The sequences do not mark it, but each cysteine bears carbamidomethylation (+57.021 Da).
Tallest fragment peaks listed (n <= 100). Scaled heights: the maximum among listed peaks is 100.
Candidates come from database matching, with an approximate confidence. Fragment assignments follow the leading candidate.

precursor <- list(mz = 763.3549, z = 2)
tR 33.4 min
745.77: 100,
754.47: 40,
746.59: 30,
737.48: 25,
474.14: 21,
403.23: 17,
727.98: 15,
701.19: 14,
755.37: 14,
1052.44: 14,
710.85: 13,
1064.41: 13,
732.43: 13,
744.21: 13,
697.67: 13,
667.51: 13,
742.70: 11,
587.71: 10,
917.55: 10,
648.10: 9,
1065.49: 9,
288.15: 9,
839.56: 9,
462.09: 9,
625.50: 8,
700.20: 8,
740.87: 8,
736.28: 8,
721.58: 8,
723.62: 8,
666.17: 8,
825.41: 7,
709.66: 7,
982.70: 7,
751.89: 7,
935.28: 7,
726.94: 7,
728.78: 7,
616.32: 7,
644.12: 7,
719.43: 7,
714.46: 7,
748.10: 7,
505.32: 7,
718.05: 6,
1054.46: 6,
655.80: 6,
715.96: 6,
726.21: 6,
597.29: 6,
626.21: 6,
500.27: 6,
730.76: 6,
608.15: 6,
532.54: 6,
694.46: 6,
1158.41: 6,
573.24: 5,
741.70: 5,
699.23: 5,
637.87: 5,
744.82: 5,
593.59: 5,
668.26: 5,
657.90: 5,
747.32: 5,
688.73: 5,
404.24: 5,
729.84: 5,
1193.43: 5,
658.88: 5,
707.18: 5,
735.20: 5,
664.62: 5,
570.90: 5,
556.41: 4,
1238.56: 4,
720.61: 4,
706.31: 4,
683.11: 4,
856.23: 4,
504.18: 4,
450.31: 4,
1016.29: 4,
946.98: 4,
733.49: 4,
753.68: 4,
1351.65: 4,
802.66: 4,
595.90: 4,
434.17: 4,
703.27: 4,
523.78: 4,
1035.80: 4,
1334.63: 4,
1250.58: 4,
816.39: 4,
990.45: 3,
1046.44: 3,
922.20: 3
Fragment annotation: y2 (288.15) | y3 (403.23) | y4 (474.14) | y5 (573.24) | y6 (701.19) | y7 (816.39) | y8 (917.55) | y9 (1064.41) | y11^2 (625.50) | b4 (462.09) | b9 (1052.44) | b11 (1238.56) | b12 (1351.65) | y9-18 (1046.44) | y10-18^2 (587.71) | b8-18 (935.28) | a4 (434.17) | prec-18^2 (754.47) | y3 isotope (404.24) | y9 isotope (1065.49)
Best match: M[+31.9898]LGQM[+15.9949]TDQVADLR
Estimated probability: 80%
Alternative assignments: something unlisted, 20%

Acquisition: The sample: organism: Homo sapiens; material: aortic valve tissue extracellular vesicles. Proteins were subjected to digestion with trypsin. Peptides were fragmented with CID and the spectra were recorded on Orbitrap Fusion Lumos. Fragment m/z values are accurate only to about 0.5.